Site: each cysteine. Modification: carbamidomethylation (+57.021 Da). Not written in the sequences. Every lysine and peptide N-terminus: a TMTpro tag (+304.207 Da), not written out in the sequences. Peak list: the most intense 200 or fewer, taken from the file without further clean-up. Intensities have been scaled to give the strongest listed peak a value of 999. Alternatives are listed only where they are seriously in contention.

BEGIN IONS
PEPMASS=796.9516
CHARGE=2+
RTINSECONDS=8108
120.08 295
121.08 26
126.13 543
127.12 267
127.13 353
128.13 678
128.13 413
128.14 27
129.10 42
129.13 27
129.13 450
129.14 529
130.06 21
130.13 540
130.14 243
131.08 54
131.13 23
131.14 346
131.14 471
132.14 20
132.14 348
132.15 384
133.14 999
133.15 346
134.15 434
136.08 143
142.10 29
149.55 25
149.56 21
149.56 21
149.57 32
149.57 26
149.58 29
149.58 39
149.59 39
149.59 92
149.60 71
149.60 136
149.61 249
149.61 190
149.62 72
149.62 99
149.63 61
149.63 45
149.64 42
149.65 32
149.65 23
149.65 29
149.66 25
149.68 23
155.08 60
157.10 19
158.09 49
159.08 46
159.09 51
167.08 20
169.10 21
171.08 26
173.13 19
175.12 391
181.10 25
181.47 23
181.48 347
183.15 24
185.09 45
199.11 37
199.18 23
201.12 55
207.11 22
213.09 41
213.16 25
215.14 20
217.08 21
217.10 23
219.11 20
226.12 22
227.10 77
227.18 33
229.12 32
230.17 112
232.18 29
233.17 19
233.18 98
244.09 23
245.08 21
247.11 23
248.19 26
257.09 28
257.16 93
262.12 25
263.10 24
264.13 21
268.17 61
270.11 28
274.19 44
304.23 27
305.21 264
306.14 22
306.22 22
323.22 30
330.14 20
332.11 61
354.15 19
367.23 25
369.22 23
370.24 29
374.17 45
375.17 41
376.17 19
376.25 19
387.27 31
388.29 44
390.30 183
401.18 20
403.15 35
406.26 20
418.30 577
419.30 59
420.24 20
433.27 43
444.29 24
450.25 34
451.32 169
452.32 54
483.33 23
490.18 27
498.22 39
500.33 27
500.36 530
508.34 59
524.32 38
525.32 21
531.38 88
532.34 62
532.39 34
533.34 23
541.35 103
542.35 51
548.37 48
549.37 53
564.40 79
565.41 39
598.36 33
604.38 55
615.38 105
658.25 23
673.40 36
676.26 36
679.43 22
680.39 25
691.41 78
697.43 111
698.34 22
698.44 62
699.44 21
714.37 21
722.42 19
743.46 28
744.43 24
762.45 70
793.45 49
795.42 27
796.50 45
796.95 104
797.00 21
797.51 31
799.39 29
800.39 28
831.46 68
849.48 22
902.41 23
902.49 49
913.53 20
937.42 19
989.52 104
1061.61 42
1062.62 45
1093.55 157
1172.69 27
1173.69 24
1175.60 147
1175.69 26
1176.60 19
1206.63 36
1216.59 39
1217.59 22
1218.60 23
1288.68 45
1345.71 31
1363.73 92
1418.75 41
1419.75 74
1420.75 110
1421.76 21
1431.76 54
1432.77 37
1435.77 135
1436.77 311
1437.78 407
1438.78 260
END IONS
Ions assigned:
175.12: y1 +R
274.19: y2 +V
387.27: y3 +L
500.36: y4 +L
615.38: y5 +D
744.43: y6 +E
831.46: y7 +S
902.49: y8 +A
989.52: y9 +S
1175.60: y10 +W
418.30: b1 +L
604.38: b2 +W
691.41: b3 +S
762.45: b4 +A
849.48: b5 +S
1093.55: b7 +ED
1206.63: b8 +L
158.09: y1-NH3
257.16: y2-NH3
370.24: y3-NH3
483.33: y4-NH3
598.36: y5-NH3
673.40: b3-H2O
390.30: a1
796.95: p²⁺
332.11: internal SED
403.15: internal ASED
159.09: imm. W
305.21: cleaved tag
126.13: reporter ion
127.12: reporter ion
127.13: reporter ion
128.13: reporter ion
128.13: reporter ion
128.14: reporter ion
129.13: reporter ion
129.13: reporter ion
129.14: reporter ion
130.13: reporter ion
130.14: reporter ion
131.13: reporter ion
131.14: reporter ion
131.14: reporter ion
132.14: reporter ion
132.14: reporter ion
132.15: reporter ion
133.14: reporter ion
133.15: reporter ion
134.15: reporter ion
306.22: cleaved tag iso1
419.30: b1 iso1
1176.60: y10 iso1
Possible peptides:
* LWSASEDLLVR: 0.99
Modifications: only the fixed ones
Chemical formula: C66[13C]7H118N16[15N]2O21
Calculated mass: 1591.8894 Da
Matched intensity: 59%
Protein match: Ras GTPase-activating-like protein IQGAP2 (Iqgap2, Q3UQ44)
Location: 656-666
Taxon: Mus musculus
Precursor neutral mass: 1591.889 Da

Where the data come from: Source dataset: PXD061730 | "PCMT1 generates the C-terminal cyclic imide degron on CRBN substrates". Species in the dataset: Homo sapiens and Mus musculus. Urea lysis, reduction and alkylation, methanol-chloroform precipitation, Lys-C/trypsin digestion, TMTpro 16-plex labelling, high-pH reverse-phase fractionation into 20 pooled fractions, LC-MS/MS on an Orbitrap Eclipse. Sample details: run type: fraction series; material: hippocampus; tmt channels: wild type and Crbn knockout mice (4 each); fraction: 14. Digestion was done with trypsin. Instrument and fragmentation method: Orbitrap Eclipse, HCD.